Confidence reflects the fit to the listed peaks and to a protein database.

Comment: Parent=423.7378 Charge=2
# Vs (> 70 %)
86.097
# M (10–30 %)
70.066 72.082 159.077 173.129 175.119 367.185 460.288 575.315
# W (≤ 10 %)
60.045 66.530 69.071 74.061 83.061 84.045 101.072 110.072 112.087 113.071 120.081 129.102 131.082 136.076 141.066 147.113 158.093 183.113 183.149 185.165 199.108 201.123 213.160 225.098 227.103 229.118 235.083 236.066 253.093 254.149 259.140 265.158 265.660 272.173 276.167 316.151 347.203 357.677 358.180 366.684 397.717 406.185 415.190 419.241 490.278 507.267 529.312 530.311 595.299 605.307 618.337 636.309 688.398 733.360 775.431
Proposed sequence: ASIDLATR, very high
Modifications: none | Calculated monoisotopic mass: 845.4607 Da | Mass error: +0.4 ppm | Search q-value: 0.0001 | Source protein: Succinyl-diaminopimelate desuccinylase (MXAN_6777, Q1CXH9) | Location: 2-9 | Taxon: Myxococcus xanthus | Observed mass: 845.461 Da | Residues whose order the peaks leave open: none
Assignments: {"86.097": "Imm-L/I", "575.315": "y5+", "460.288": "y4+", "175.119": "y1+", "173.129": "SI-CO internal", "159.077": "b2+", "131.082": "a2+", "688.398": "y6+", "347.203": "y3+", "201.123": "SI internal", "229.118": "ID internal", "60.045": "Imm-S", "158.093": "y1-NH3+", "74.061": "Imm-T", "254.149": "b3-H2O+", "276.167": "y2+", "775.431": "y7+", "183.113": "SI-H2O internal", "112.087": "Imm-R-NH3", "316.151": "SID internal", "259.140": "y2-NH3+", "141.066": "b2-H2O+"}

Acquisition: The specimen is from Myxococcus xanthus DK 1622. The sample: strain: DK1622 derivative. Proteins were subjected to digestion with trypsin. Instrument: Q Exactive.